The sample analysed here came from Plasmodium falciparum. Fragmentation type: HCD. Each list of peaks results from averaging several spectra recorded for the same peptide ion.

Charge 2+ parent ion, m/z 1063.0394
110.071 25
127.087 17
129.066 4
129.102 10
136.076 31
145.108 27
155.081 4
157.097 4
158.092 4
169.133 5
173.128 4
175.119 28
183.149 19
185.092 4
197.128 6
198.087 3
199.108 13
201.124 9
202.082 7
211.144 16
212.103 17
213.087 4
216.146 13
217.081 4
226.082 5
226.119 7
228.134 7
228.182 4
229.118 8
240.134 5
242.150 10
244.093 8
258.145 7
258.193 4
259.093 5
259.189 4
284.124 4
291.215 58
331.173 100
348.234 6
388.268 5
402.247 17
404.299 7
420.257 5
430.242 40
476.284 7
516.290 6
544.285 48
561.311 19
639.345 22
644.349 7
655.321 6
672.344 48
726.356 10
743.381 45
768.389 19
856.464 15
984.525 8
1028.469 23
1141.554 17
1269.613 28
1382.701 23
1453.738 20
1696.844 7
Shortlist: {"[iTRAQ4plex]-ADVNQAIQIMEEYSITR": "almost certain"}
Modified residues: an iTRAQ 4-plex tag on the N-terminus; Theoretical neutral mass: 2124.0643 Da; Matched intensity: 66%; Cleavages seen: 13 of 16; Order not shown by the fragments: M10-E11, S14-T16
Peaks accounted for: 136.076 -> imm. Y, 145.108 -> intact tag, 158.092 -> y1-NH3, 173.128 -> internal SI-CO, 175.119 -> y1, 201.124 -> internal SI, 216.146 -> b1, 242.150 -> internal IQ, 259.093 -> internal EE, 331.173 -> b2, 402.247 -> a3, 430.242 -> b3, 476.284 -> y4, 516.290 -> a4, 544.285 -> b4, 639.345 -> y5, 644.349 -> a5, 655.321 -> b5-NH3, 672.344 -> b5, 726.356 -> b6-NH3, 743.381 -> b6, 768.389 -> y6, 856.464 -> b7, 984.525 -> b8, 1028.469 -> y8, 1141.554 -> y9, 1269.613 -> y10, 1382.701 -> y11, 1453.738 -> y12